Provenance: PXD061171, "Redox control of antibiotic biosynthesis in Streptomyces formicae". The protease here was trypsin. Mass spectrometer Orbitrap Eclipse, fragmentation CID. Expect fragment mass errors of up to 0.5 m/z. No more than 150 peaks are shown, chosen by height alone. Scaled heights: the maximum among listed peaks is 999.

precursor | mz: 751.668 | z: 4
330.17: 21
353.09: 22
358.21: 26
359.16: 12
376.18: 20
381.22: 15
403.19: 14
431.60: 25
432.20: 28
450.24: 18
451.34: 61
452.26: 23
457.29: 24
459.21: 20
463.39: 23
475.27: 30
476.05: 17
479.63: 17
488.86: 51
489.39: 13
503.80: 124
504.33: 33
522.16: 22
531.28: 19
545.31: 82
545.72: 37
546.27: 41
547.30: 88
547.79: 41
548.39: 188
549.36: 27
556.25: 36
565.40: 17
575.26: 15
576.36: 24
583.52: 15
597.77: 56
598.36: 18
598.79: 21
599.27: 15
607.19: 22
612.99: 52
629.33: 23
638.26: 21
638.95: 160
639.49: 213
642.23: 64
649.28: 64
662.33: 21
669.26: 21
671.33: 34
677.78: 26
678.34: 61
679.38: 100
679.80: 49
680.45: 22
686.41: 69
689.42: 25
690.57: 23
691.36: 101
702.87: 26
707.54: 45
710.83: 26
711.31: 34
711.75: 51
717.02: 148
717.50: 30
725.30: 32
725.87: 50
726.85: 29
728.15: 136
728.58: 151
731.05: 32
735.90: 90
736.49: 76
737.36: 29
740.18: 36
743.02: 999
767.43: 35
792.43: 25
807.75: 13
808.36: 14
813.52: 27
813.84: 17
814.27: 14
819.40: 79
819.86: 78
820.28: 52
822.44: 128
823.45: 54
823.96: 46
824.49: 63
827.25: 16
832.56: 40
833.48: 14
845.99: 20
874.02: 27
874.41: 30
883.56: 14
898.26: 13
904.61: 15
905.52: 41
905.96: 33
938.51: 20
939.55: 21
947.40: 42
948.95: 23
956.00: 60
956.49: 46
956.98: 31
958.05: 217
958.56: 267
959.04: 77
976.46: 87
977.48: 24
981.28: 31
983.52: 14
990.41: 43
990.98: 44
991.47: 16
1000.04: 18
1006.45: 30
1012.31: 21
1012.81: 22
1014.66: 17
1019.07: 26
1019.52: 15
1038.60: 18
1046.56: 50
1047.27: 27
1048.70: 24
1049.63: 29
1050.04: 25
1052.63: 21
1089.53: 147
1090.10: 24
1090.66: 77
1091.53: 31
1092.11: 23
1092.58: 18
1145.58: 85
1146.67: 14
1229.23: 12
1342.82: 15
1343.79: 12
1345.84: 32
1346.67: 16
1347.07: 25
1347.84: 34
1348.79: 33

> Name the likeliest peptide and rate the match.
(tmtpro)-TGPFDPGLPAYLIYTSGSTGRPK(tmtpro)
Certainty: 99%

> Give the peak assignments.
y1 451.34
y2 548.39
y7(2+) 503.80
y8(2+) 547.30
y11(2+) 735.90
y15(2+) 958.05
y18(3+) 728.15
b2 463.39
b4 707.54
b5 822.44
b7 976.46
b8 1089.53
b8(2+) 545.31
y10(2+) or a4 679.38
y1 iso1 452.26
y2 iso1 549.36
b5 iso1 823.45
b7 iso1 977.48

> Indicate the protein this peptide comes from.
Siderophore biosynthesis non-ribosomal peptide synthetase modules, Bacillibactin synthetase component F (KY5_0303c, A0A291Q0R2), residues 612 to 634.

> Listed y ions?
y1, y2, y7, y8, y11, y15 and y18.

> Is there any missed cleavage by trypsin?
None.

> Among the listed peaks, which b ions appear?
b2, b4, b5, b7 and b8.